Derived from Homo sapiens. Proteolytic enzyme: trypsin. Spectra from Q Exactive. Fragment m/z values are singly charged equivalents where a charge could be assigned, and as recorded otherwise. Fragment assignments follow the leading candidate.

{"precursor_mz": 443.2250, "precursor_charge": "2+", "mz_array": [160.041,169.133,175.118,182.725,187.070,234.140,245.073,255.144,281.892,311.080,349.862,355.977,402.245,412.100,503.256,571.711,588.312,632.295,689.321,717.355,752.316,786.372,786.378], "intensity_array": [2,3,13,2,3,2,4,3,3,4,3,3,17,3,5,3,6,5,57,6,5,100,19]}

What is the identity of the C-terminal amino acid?
It is arginine (R).

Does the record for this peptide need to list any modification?
The answer is no.

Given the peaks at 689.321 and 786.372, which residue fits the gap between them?
Difference 97.051, in line with proline (P) (residue mass 97.053).

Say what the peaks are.
175.118 (y1), 503.256 (y4), 632.295 (y5), 689.321 (y6), 786.372 (y7), 169.133 (a2), 187.070 (int(GE))

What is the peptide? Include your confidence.
VPGEAQER (confidence 99%)

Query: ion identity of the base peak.
For m/z 786.372, the assignment is y7: the last 7 residues (PGEAQER), charge 1+.

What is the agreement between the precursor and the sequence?
The deviation from the calculated m/z of 443.2249 is +0.3 ppm.

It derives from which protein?
Uncharacterized protein KIAA1671 (KIAA1671, Q9BY89), residues 1215 to 1222.